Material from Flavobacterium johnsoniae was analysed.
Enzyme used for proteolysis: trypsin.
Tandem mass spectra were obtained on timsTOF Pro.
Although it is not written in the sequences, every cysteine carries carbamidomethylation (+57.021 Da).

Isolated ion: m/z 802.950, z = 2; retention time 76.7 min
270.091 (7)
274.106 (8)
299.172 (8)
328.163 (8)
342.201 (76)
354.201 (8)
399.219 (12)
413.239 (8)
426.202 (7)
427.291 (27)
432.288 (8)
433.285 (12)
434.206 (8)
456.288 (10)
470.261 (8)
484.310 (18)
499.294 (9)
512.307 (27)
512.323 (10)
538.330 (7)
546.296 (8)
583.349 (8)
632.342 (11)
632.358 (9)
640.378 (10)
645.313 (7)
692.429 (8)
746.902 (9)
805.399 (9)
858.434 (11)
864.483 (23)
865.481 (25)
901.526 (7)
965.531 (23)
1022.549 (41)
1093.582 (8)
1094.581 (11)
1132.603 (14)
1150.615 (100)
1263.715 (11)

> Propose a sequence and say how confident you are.
ILDIGAGTGDFLLTAK (very high, 99%)

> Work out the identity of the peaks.
ion	m/z
y4	432.288
y6	692.429
y8	864.483
y9	965.531
y10	1022.549
y11	1093.582
y12	1150.615
y13	1263.715
y13^2+	632.358
b3	342.201
b5	512.307
b6	583.349
b7	640.378
y12-H2O	1132.603
a5	484.310
int TGD	274.106
int IGAG	299.172
y8 iso1	865.481

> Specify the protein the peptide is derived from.
Methyltransferase domain-containing protein (SAMN05444388_108180, A0A1M5RKL3), residues 93 to 108 (shared; other genes: 1).

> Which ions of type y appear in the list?
y4, y6, y8, y9, y10, y11, y12 and y13.